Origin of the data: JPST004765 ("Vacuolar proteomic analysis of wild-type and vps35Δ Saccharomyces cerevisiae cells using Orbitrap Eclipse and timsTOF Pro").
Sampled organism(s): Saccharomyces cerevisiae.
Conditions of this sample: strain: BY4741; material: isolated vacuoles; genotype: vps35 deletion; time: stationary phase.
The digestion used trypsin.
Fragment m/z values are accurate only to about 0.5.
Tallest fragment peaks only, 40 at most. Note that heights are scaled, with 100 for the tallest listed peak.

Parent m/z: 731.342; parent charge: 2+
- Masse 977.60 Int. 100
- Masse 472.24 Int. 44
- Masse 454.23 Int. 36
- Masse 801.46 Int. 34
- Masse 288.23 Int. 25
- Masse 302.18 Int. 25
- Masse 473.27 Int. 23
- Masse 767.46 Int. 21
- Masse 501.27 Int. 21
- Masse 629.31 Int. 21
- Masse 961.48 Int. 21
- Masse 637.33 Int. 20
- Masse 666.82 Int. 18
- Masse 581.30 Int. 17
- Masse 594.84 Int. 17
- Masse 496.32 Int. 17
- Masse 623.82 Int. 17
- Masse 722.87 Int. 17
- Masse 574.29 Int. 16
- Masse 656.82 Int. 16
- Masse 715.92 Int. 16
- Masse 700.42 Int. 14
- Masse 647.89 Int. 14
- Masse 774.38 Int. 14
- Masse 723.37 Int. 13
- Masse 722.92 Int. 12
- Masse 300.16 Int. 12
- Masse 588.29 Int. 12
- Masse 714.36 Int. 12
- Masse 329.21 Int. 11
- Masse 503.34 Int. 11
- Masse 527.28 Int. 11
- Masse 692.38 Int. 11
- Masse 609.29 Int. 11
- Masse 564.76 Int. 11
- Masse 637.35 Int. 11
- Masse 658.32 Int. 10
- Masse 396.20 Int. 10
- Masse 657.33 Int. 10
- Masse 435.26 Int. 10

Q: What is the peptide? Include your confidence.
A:
1. GSENLC[+57.0215]THAGFVGL (99%)

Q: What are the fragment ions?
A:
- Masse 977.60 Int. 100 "n/a"
- Masse 472.24 Int. 44 "y9-H2O^2+"
- Masse 454.23 Int. 36 "n/a"
- Masse 801.46 Int. 34 "y8"
- Masse 288.23 Int. 25 "y3"
- Masse 302.18 Int. 25 "n/a"
- Masse 473.27 Int. 23 "n/a"
- Masse 767.46 Int. 21 "n/a"
- Masse 501.27 Int. 21 "b5"
- Masse 629.31 Int. 21 "n/a"
- Masse 961.48 Int. 21 "y9"
- Masse 637.33 Int. 20 "n/a"
- Masse 666.82 Int. 18 "n/a"
- Masse 581.30 Int. 17 "n/a"
- Masse 594.84 Int. 17 "y11^2+"
- Masse 496.32 Int. 17 "n/a"
- Masse 623.82 Int. 17 "n/a"
- Masse 722.87 Int. 17 "n/a"
- Masse 574.29 Int. 16 "n/a"
- Masse 656.82 Int. 16 "n/a"
- Masse 715.92 Int. 16 "n/a"
- Masse 700.42 Int. 14 "y7"
- Masse 647.89 Int. 14 "n/a"
- Masse 774.38 Int. 14 "n/a"
- Masse 723.37 Int. 13 "n/a"
- Masse 722.92 Int. 12 "n/a"
- Masse 300.16 Int. 12 "n/a"
- Masse 588.29 Int. 12 "n/a"
- Masse 714.36 Int. 12 "n/a"
- Masse 329.21 Int. 11 "n/a"
- Masse 503.34 Int. 11 "n/a"
- Masse 527.28 Int. 11 "n/a"
- Masse 692.38 Int. 11 "n/a"
- Masse 609.29 Int. 11 "n/a"
- Masse 564.76 Int. 11 "n/a"
- Masse 637.35 Int. 11 "n/a"
- Masse 658.32 Int. 10 "n/a"
- Masse 396.20 Int. 10 "n/a"
- Masse 657.33 Int. 10 "n/a"
- Masse 435.26 Int. 10 "y4"